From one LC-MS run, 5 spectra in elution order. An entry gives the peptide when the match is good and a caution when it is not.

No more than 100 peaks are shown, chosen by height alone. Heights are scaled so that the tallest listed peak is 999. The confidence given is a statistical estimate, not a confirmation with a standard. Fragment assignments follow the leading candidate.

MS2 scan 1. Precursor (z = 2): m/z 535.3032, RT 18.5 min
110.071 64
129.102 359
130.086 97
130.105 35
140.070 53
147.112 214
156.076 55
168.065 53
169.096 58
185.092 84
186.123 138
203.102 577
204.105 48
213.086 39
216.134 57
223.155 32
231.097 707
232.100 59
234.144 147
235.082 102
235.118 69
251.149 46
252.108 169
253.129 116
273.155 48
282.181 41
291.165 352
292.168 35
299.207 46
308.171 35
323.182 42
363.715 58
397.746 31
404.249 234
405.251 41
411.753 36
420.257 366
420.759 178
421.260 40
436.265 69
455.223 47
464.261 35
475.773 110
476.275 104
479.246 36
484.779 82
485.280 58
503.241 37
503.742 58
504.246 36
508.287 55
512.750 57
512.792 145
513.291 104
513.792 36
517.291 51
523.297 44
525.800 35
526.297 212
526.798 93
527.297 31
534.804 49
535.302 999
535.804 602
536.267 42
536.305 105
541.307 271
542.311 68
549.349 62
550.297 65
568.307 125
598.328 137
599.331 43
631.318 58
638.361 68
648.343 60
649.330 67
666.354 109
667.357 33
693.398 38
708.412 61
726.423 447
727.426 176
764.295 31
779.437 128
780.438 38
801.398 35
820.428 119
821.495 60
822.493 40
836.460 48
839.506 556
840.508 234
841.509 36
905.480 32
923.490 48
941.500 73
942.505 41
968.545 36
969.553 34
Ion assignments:
535.302 → p^2
231.097 → b2
535.804 → p^2 iso1
203.102 → a2
839.506 → y7
726.423 → y6
420.257 → y7^2
129.102 → y1-H2O
291.165 → y3
541.307 → y5
840.508 → y7 iso1
404.249 → y4
147.112 → y1
526.297 → p-H2O^2
420.759 → y7^2 iso1
727.426 → y6 iso1
234.144 → y2
779.437 → b6
475.773 → y8-H2O^2
666.354 → b5
536.305 → p^2 iso2
476.275 → y8-H2O^2 iso1
130.086 → y1-NH3
526.798 → p-H2O^2 iso1
484.779 → y8^2
436.265 → IK(cam)H internal
638.361 → a5
542.311 → y5 iso1
649.330 → b5-NH3
110.071 → imm. H
549.349 → IK(cam)HI internal
708.412 → y6-H2O
648.343 → b5-H2O
821.495 → y7-H2O
232.100 → b2 iso1
363.715 → y6^2
485.280 → y8^2 iso1
216.134 → y2-H2O
204.105 → a2 iso1
836.460 → b7
923.490 → b8
273.155 → y3-H2O
251.149 → HI internal
299.207 → IK(cam) internal
523.297 → y5-H2O
323.182 → K(cam)H internal
405.251 → y4 iso1
822.493 → y7-H2O iso1
421.260 → y7^2 iso2
213.086 → b2-H2O
780.438 → b6 iso1
841.509 → y7 iso2
968.545 → y8
130.105 → y1-H2O iso1
292.168 → y3 iso1
308.171 → HIG internal
969.553 → y8 iso1
667.357 → b5 iso1
223.155 → HI-CO internal
905.480 → b8-H2O
527.297 → p-H2O^2 iso2
Ranking:
- TEIK(cam)HIGSK (tentative, 55%)
- TEIKH(cam)IGSK (doubtful, 20%)
- other (doubtful, 25%)
Too few site-determining ions to place the modification firmly.
Neutral mass: 1068.592 Da

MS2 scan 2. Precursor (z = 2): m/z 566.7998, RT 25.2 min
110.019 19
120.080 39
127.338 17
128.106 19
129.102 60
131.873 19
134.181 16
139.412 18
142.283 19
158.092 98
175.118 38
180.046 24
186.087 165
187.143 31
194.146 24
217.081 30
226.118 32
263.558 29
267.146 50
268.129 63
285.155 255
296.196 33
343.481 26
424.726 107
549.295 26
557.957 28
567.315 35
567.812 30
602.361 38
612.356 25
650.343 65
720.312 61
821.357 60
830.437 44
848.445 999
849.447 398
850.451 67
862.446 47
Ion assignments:
848.445 → y8
849.447 → y8 iso1
285.155 → b3
186.087 → b2
424.726 → y8^2
158.092 → a2
850.451 → y8 iso2
650.343 → y6
268.129 → b3-NH3
267.146 → b3-H2O
830.437 → y8-H2O
175.118 → y1
549.295 → y5
Ranking:
- NAVPTTSSISR (confident, 99%)
Modifications: none
Molecular formula: C46H81N15O18
Monoisotopic mass: 1131.5884 Da
Matched intensity: 75%
Neutral mass: 1131.585 Da

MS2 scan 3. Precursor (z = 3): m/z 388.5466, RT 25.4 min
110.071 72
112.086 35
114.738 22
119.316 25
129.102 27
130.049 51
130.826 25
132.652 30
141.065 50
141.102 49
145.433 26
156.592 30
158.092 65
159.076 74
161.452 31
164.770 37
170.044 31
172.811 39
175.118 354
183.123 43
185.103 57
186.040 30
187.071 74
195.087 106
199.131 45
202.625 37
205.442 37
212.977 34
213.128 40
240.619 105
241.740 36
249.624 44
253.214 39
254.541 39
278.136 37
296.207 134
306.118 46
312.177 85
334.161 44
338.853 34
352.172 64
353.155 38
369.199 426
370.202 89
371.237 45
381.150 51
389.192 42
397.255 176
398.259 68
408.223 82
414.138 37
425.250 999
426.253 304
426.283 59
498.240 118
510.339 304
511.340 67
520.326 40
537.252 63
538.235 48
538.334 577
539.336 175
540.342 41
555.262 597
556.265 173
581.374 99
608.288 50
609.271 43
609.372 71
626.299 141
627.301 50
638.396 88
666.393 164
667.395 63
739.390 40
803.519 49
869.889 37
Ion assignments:
425.250 → b3
555.262 → y5
538.334 → b4
369.199 → y3
175.118 → y1
426.253 → b3 iso1
510.339 → a4
397.255 → a3
539.336 → b4 iso1
556.265 → y5 iso1
666.393 → b6
626.299 → y6
296.207 → b2
498.240 → y4
195.087 → GH internal
240.619 → y4-H2O^2
581.374 → a5
370.202 → y3 iso1
638.396 → a6
312.177 → y2
408.223 → b3-NH3
159.076 → GE-CO internal
187.071 → GE internal
110.071 → imm. H
609.372 → b5
398.259 → a3 iso1
511.340 → a4 iso1
158.092 → y1-NH3
352.172 → y3-NH3
537.252 → y5-H2O
667.395 → b6 iso1
185.103 → y3^2
381.150 → GEGH internal
627.301 → y6 iso1
608.288 → y6-H2O
538.235 → y5-NH3
249.624 → y4^2
183.123 → b1
609.271 → y6-NH3
540.342 → b4 iso2
213.128 → b3^2
739.390 → y7
520.326 → b4-H2O
278.136 → y5^2
112.086 → imm. R-NH3
156.592 → y2^2
Ranking:
- (+26)-RLELAGEGHR (fairly confident, 90%)
Modifications: an acetaldehyde adduct on the N-terminus
Monoisotopic mass: 1162.6207 Da
Matched intensity: 85%
Neutral mass: 1162.618 Da

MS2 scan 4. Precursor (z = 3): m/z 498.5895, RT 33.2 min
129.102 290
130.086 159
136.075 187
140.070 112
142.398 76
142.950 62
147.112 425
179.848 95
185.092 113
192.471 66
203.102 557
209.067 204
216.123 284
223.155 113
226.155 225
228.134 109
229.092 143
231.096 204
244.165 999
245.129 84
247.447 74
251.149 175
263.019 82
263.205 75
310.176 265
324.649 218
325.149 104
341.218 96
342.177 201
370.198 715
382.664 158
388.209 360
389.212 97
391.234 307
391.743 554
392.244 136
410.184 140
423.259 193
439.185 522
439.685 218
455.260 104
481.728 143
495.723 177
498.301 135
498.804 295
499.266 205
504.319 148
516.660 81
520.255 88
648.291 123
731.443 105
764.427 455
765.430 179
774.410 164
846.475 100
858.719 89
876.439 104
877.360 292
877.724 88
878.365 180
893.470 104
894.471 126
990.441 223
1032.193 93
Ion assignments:
244.165 → y2
370.198 → b3-H2O
439.185 → b7^2
147.112 → y1
388.209 → b3
391.234 → y3
877.360 → b7
129.102 → y1-H2O
226.155 → y2-H2O
990.441 → b8
439.685 → b7^2 iso1
324.649 → b5^2
878.365 → b7 iso1
495.723 → b8^2
251.149 → b2
130.086 → y1-NH3
504.319 → y4
648.291 → b5
223.155 → a2
228.134 → NI internal
731.443 → y6
325.149 → b5^2 iso1
846.475 → y7
389.212 → b3 iso1
341.218 → NIL internal
245.129 → FP internal
Ranking:
- HIHMEN(deam)NILFPK (fairly confident, 85%)
- HIHMENN(deam)ILFPK (doubtful, 15%)
Too few site-determining ions to place the modification firmly.
Modifications: deamidation on N6
Molecular formula: C68H104N18O18S
Monoisotopic mass: 1492.7497 Da
Matched intensity: 50%
Neutral mass: 1492.747 Da

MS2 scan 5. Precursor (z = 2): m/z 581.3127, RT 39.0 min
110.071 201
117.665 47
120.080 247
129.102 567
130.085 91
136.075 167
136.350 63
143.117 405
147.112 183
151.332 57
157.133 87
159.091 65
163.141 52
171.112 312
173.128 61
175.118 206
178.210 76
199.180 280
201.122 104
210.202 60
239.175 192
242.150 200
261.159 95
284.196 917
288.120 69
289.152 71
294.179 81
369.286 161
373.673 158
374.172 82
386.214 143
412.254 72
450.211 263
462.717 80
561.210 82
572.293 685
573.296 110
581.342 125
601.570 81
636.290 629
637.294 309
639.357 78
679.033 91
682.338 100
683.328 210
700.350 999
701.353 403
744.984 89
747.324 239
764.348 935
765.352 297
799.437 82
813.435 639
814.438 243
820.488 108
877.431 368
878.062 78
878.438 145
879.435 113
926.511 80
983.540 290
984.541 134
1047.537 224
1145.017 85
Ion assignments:
700.350 → y5-CH4SO
764.348 → y5
284.196 → b3
572.293 → y4-CH4SO
813.435 → y6-CH4SO
636.290 → y4
143.117 → a2
701.353 → y5-CH4SO iso1
877.431 → y6
171.112 → b2
637.294 → y4 iso1
765.352 → y5 iso1
983.540 → y8-CH4SO
450.211 → y3
814.438 → y6-CH4SO iso1
747.324 → y5-NH3
1047.537 → y8
175.118 → y1
242.150 → IQ internal
878.438 → y6 iso1
386.214 → y3-CH4SO
984.541 → y8-CH4SO iso1
879.435 → y6 iso2
573.296 → y4-CH4SO iso1
926.511 → y7-CH4SO
412.254 → GLIQ internal
159.091 → imm. W
Ranking:
- LGLIQWQM(ox)R with an M+1 precursor (fairly confident, 90%)
Modifications: oxidation on M8
Molecular formula: C52H85N15O13S
Monoisotopic mass: 1159.6172 Da
Matched intensity: 67%
Neutral mass: 1160.611 Da (M+1 peak)

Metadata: The sample material stems from Flavobacterium johnsoniae UW101. Experimental condition: strain: UW101; extract: SDS-PAGE gel bands, trypsin digest. The digest was prepared with trypsin. The instrument used was Orbitrap Fusion Lumos.